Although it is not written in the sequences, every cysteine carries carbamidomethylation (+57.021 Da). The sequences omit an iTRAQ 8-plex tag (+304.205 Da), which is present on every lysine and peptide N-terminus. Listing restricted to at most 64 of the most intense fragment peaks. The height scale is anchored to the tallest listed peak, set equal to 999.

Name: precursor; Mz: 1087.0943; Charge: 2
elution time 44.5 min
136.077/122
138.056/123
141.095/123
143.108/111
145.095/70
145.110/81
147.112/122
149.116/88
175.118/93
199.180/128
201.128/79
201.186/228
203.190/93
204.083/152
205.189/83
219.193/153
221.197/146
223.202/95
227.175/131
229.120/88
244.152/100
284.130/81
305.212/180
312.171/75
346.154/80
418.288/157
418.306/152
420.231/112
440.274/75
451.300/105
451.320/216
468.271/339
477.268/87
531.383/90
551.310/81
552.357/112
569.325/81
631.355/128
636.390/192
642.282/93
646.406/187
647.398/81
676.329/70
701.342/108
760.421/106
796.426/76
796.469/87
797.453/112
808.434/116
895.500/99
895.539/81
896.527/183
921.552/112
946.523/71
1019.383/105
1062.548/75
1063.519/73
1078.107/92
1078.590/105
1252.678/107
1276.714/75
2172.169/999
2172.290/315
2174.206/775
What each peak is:
* 451.32 = y1 +K
* 636.39 = y3 +GQ
* 808.43 = y5 +GD
* 468.27 = b1 +Y
* 569.33 = b2 +T
* 1252.68 = b8
* 551.31 = b2-H2O
* 440.27 = a1
* 1078.11 = p-H2O^2+
* 1078.59 = p-NH3^2+
* 136.08 = imm Y
* 305.21 = whole tag
ID: YTLNVLEDLGDGQK
Estimated probability: 90%
PTMs: only the fixed ones
Formula: C82[13C]14H157N23[15N]2O31
Share of listed intensity explained: 19%
From protein: Plastin-3 (PLS3, A0ABI7VY50)
Residues whose order the peaks leave open: L3-D8, G10-D11, G12-Q13

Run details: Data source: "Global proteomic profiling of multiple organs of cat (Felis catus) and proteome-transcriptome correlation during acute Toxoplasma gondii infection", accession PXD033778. Species sampled: Felis catus. Proteolysis: trypsin. Instrument | TripleTOF 5600.